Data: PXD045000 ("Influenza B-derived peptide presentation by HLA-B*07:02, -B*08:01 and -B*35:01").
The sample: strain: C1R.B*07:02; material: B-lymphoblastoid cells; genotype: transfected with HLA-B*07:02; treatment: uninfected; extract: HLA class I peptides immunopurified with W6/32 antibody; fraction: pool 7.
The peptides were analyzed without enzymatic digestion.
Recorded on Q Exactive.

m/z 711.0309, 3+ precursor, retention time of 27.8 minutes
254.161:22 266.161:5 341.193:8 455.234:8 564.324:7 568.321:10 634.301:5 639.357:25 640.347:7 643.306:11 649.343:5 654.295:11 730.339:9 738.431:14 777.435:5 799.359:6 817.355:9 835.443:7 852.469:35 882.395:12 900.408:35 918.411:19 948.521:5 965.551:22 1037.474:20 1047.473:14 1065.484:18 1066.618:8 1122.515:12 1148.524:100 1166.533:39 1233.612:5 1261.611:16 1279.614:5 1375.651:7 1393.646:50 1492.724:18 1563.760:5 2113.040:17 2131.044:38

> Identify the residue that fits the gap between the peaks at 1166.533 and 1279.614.
Delta = 113.081; match: leucine or isoleucine (L/I) (residue mass 113.084).

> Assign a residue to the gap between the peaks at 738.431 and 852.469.
The two peaks differ by 114.038; this matches asparagine (N), residue mass 114.043.

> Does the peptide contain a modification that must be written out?
The answer is no.

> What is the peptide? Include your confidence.
RPHHDSSTFTLNVALNHKG (confidence 0.99)

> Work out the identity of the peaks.
254.161 = b2, 266.161 = int. HK, 341.193 = y3, 455.234 = y4, 568.321 = y5, 639.357 = y6, 643.306 = b5, 649.343 = y12-NH3++, 730.339 = b6, 738.431 = y7, 799.359 = b7-H2O, 835.443 = y8-NH3, 852.469 = y8, 900.408 = b8-H2O, 918.411 = b8, 948.521 = y9-NH3, 965.551 = y9, 1047.473 = b9-H2O, 1065.484 = b9, 1148.524 = b10-H2O, 1166.533 = b10, 1261.611 = b11-H2O, 1279.614 = b11, 1375.651 = b12-H2O, 1393.646 = b12, 1492.724 = b13, 1563.760 = b14

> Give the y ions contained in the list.
y3, y4, y5, y6, y7, y8 and y9.